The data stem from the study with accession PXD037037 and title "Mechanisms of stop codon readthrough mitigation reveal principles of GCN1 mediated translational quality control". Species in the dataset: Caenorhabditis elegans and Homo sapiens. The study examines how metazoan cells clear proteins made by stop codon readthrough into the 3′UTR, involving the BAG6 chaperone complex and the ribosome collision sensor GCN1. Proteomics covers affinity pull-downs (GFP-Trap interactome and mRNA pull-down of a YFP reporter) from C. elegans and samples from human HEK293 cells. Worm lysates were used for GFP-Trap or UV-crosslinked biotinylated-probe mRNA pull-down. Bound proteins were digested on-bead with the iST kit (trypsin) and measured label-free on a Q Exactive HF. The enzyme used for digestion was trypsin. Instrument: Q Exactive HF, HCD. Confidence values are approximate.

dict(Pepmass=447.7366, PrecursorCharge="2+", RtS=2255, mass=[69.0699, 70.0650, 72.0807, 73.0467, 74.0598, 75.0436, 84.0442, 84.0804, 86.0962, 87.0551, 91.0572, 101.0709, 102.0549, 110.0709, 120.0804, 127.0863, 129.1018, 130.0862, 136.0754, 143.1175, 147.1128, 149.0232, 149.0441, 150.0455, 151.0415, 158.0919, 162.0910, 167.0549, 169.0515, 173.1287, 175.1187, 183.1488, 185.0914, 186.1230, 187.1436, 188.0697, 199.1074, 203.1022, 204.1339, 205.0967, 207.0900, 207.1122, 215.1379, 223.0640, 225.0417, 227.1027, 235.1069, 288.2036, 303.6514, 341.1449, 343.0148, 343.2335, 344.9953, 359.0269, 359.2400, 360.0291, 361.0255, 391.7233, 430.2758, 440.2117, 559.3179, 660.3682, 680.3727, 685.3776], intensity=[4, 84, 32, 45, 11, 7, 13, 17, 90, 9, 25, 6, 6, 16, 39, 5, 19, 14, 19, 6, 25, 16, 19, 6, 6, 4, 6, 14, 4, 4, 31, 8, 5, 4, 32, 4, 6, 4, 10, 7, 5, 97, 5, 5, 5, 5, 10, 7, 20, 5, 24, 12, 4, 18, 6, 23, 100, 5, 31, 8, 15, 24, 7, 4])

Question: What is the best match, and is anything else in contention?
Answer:
1. SFTEAAIR: 99%

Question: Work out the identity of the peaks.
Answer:
| m/z | ion |
|---|---|
| 207.1122 | a2 |
| 86.0962 | imm(L/I) |
| 120.0804 | imm(F) |
| 430.2758 | y4 |
| 175.1187 | y1 |
| 660.3682 | y6 |
| 559.3179 | y5 |
| 84.0442 | imm(E-H2O) |
| 74.0598 | imm(T) |
| 235.1069 | b2 |
| 288.2036 | y2 |
| 102.0549 | imm(E) |
| 359.2400 | y3 |
| 158.0919 | y1-NH3 |